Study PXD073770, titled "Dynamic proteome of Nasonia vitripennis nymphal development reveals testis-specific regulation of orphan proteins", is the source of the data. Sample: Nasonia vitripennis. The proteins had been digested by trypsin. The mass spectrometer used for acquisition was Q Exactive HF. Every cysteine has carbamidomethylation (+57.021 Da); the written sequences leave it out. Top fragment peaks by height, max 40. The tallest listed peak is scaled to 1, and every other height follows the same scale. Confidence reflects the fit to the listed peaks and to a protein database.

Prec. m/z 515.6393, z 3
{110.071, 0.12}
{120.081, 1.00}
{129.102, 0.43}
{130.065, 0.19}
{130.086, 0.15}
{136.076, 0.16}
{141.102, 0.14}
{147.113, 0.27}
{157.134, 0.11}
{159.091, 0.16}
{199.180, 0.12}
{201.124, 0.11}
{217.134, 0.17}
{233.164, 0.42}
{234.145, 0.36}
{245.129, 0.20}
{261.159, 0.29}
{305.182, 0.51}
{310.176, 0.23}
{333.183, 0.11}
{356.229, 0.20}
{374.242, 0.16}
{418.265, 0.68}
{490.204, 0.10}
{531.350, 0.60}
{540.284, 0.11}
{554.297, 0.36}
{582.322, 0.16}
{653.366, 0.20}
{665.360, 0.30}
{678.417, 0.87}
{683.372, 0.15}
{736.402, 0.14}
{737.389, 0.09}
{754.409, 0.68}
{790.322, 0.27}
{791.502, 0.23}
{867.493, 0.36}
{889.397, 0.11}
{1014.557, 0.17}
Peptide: KLNPETALFIIASK 99%
Modified residues: none
Molecular formula: C72H121N17O20
Theoretical neutral mass: 1543.8974 Da
Bonds covered: 10 of 13
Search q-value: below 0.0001
From protein: Glucose-6-phosphate isomerase (100115189, A0A7M6UW58)
Protein positions: 201-214
Species: Nasonia vitripennis
Order taken from the database: K1-N3, P4-E5
Peaks accounted for: 120.081 [imm F], 129.102 [y1-H2O], 130.086 [y1-NH3], 147.113 [y1], 201.124 [y4-NH3²⁺], 233.164 [internal LF-CO], 234.145 [y2], 261.159 [internal LF], 305.182 [y3], 333.183 [b6-H2O²⁺], 356.229 [b3], 374.242 [internal LFI], 418.265 [y4], 531.350 [y5], 582.322 [b5], 665.360 [b6-H2O], 678.417 [y6], 683.372 [b6], 736.402 [b7-H2O], 737.389 [b7-NH3], 754.409 [b7], 791.502 [y7], 867.493 [b8], 1014.557 [b9]